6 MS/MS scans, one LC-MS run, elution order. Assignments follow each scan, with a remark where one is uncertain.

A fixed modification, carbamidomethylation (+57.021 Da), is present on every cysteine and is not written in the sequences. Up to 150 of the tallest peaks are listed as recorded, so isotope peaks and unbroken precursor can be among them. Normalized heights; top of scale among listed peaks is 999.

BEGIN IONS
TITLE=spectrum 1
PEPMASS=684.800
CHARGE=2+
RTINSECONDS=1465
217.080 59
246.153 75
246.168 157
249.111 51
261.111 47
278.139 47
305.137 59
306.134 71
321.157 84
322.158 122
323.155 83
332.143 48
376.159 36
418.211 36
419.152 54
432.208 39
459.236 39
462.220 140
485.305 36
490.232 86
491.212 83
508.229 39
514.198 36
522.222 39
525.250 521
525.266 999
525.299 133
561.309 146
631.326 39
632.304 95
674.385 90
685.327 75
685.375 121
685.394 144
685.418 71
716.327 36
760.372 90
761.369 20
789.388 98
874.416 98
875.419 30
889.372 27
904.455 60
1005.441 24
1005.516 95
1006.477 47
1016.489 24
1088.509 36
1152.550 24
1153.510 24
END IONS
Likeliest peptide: SEM(+15.99)TDDLVTDAR (90%)
Theoretical neutral mass: 1367.5875 Da
Order taken from the database: S1-E2, M3-T4, V8-D10, A11-R12
Peak labels: b2+ at 217.080; y2+ at 246.153; y5+ at 561.309; y6+ at 674.385; b8-H2O+ at 889.372; y8+ at 904.455

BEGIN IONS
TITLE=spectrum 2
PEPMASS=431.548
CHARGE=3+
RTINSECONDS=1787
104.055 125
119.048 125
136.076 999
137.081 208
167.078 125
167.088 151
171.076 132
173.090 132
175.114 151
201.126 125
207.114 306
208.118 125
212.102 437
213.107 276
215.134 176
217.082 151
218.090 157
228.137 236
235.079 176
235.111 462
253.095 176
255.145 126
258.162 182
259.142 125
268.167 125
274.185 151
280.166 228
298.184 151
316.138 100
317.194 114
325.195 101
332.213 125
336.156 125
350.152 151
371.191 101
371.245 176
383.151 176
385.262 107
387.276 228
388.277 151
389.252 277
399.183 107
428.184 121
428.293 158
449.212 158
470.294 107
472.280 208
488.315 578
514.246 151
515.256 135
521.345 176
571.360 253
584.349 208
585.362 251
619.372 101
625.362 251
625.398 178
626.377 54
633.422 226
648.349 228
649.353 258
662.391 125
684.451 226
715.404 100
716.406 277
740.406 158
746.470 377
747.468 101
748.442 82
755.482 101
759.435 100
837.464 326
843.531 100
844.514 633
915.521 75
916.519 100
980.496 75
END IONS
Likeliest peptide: TDPSIMGGM(+15.99)IVR (90%)
Theoretical neutral mass: 1291.6264 Da
Order taken from the database: T1-D2, P3-I5, G7-M9, V11-R12
Peak labels: immonium M at 104.055; b2+ at 217.082; y4-NH3++ at 259.142; y2+ at 274.185; b4-H2O+ at 383.151; y3+ at 387.276; b5+ at 514.246; y6-CH4SO+ at 584.349; y6+ at 648.349

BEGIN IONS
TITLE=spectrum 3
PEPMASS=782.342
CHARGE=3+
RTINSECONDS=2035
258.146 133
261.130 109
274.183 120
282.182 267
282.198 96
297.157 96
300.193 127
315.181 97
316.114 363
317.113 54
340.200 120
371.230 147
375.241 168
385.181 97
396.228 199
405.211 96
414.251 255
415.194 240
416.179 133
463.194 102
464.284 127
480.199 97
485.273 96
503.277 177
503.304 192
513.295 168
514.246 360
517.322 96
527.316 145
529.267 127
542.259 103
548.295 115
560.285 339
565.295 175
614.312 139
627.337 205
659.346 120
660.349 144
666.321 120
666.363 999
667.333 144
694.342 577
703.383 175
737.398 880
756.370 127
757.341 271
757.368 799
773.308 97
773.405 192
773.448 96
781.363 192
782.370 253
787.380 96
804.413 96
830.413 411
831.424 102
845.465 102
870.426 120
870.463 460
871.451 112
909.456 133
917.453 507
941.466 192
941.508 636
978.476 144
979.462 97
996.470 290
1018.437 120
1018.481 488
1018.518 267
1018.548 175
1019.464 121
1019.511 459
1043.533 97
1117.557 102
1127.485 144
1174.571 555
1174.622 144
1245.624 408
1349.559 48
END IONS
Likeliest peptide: DAEVVLCGGTESMSQSPYCVR (90%)
Theoretical neutral mass: 2344.0134 Da
Order taken from the database: D1-E3, G8-S12, S14-S16, P17-C19, V20-R21
Peak labels: y2+ at 274.183; b3+ at 316.114; b5+ at 514.246; b6+ at 627.337; y5+ at 694.342; b7+ at 787.380; y8+ at 996.470; y9+ at 1127.485; b13+ at 1349.559

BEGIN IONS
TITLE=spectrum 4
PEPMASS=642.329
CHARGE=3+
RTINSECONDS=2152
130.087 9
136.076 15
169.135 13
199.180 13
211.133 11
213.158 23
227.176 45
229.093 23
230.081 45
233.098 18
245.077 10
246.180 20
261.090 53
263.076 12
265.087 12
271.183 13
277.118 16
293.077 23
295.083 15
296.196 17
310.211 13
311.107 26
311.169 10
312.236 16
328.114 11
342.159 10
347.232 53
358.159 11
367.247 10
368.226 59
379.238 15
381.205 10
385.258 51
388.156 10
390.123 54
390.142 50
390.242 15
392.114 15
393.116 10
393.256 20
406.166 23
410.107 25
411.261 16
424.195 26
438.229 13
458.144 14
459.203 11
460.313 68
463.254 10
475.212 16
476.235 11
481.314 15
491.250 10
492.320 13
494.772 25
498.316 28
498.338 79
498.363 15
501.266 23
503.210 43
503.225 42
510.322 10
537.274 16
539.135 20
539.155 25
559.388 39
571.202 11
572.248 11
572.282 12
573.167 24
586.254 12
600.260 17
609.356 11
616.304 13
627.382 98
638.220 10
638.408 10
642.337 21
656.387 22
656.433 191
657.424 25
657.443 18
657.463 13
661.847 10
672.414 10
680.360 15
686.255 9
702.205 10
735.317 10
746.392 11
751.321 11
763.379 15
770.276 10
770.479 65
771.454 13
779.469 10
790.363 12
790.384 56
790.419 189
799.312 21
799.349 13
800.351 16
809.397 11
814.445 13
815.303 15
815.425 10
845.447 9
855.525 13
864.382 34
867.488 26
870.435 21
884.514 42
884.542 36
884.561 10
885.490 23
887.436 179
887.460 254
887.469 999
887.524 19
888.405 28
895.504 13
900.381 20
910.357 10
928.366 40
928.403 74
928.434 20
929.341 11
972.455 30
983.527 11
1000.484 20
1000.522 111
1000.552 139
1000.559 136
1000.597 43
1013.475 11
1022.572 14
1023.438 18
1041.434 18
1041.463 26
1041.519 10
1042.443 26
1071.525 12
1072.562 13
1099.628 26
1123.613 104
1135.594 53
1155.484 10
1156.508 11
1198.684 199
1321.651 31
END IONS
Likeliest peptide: ILYM(+15.99)M(+15.99)DEINNPVLTVK (90%)
Theoretical neutral mass: 1923.9686 Da
Order taken from the database: M5-D6, V15-K16
Peak labels: y1-NH3+ at 130.087; immonium Y at 136.076; a2+ at 199.180; b2+ at 227.176; y2+ at 246.180; y3+ at 347.232; b3+ at 390.242; y4+ at 460.313; b4+ at 537.274; y5+ at 559.388; y6+ at 656.433; y7+ at 770.479; b6+ at 799.349; b7-CH4SO+ at 864.382; y8-NH3+ at 867.488; y8+ at 884.514; a7+ at 900.381; b7-H2O+ at 910.357; b7+ at 928.366; a8+ at 1013.475; b8-H2O+ at 1023.438; b8+ at 1041.463; b9+ at 1155.484

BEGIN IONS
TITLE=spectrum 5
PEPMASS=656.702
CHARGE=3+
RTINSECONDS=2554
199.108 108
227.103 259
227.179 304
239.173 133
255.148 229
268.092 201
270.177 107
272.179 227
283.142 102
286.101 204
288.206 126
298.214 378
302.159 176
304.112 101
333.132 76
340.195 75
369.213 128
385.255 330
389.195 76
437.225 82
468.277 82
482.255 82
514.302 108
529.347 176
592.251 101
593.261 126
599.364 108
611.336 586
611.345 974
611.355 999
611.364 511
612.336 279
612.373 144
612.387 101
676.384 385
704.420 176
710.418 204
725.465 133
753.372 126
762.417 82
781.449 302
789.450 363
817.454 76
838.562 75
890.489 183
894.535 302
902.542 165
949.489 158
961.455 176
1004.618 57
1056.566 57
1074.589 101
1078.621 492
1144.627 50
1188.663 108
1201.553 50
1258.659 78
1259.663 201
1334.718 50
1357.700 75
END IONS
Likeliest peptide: LLAPGFYQPSLAVPELPR (99%)
Theoretical neutral mass: 1967.0880 Da
Order taken from the database: P4-F6, P9-S10, L16-R18
Peak labels: int PE-CO at 199.108; int PE at 227.103; b2+ at 227.179; y2-NH3+ at 255.148; b3+ at 298.214; int PSLA at 369.213; y3+ at 385.255; y4+ at 514.302; b6+ at 599.364; y5+ at 611.355; y12-H2O++ at 676.384; y6+ at 710.418; b7+ at 762.417; y7+ at 781.449; b8+ at 890.489; y8+ at 894.535; b10-H2O+ at 1056.566; y10+ at 1078.621; y11-H2O+ at 1188.663; b12+ at 1258.659

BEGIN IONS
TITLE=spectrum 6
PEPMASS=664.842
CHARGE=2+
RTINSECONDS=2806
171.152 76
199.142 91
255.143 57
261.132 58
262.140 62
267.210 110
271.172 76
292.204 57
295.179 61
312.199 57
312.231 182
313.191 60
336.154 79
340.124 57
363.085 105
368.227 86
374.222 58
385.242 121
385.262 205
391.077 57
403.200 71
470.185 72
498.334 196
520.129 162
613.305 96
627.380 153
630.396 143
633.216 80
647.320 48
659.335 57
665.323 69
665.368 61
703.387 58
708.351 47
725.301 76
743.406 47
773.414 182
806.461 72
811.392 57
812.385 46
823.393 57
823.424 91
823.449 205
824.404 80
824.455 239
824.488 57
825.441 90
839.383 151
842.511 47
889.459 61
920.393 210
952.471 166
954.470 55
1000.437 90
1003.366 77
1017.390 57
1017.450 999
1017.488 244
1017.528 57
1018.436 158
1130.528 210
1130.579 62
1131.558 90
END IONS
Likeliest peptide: VVLRESCFYR (60%); alternatively other (40%)
Peak labels: a2+ at 171.152; b2+ at 199.142; b3+ at 312.231; y7-NH3+ at 1000.437; y7+ at 1017.450; y8+ at 1130.528

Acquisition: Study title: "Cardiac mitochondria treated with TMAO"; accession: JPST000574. The sample originates from Mus musculus. Sample conditions: run type: fraction series; material: cardiac mitochondria; extract: SDS-PAGE in-gel tryptic digest. Proteins were digested with trypsin. What were the spectra measured on? TripleTOF 5600.